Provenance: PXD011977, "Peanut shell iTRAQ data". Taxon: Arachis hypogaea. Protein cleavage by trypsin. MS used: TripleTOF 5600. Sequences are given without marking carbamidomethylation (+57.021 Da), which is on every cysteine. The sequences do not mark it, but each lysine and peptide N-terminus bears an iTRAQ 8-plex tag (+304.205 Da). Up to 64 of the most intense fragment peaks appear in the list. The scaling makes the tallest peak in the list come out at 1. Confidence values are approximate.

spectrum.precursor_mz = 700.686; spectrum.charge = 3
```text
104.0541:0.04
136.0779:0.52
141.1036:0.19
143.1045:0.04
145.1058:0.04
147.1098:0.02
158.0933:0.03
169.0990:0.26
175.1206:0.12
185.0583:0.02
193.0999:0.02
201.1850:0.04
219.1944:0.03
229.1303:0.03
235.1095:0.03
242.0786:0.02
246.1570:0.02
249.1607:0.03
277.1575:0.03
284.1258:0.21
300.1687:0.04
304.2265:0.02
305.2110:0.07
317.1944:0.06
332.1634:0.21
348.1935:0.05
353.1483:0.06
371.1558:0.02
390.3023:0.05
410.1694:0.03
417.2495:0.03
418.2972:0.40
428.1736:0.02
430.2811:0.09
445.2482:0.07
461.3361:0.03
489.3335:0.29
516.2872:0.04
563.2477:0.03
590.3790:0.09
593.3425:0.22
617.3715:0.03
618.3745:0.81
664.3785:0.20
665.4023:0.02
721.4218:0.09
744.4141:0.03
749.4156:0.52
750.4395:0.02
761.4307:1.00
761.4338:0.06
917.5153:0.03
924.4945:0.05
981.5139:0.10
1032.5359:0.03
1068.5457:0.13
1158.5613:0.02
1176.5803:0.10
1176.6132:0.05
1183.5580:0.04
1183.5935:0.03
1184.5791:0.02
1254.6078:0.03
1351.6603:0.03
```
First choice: LAEMPADSGYPAYLAAR - 0.99
Chemical formula: C87[13C]7H146N23[15N]O28S | Intensity explained: 89% | Backbone bonds with an ion: 16 of 16 | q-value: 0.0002 | Protein match: V-type proton ATPase catalytic subunit A (Ahy_A04g021649, A0A445DLJ6) | Protein positions: 452-468 | Taxon: Arachis hypogaea | Residues the ladder does not order: none
Matched peaks: 175.1206 = y1 | 246.1570 = y2 | 317.1944 = y3 | 430.2811 = y4 | 593.3425 = y5 | 664.3785 = y6 | 761.4307 = y7 | 924.4945 = y8 | 981.5139 = y9 | 1068.5457 = y10 | 1183.5580 = y11 | 1254.6078 = y12 | 1351.6603 = y13 | 418.2972 = b1 | 489.3335 = b2 | 618.3745 = b3 | 749.4156 = b4 | 917.5153 = b6 | 1032.5359 = b7 | 1176.5803 = b9 | 158.0933 = y1-NH3 | 229.1303 = y2-NH3 | 300.1687 = y3-NH3 | 744.4141 = y7-NH3 | 1158.5613 = b9-H2O | 390.3023 = a1 | 461.3361 = a2 | 590.3790 = a3 | 721.4218 = a4 | 141.1036 = int(PA-CO) | 169.0990 = int(PA) | 235.1095 = int(AY) | 284.1258 = int(PAD) | 332.1634 = int(YPA) | 348.1935 = int(AYL) | 371.1558 = int(PADS) | 445.2482 = int(PAYL) | 104.0541 = immonium M | 136.0779 = immonium Y | 305.2110 = whole tag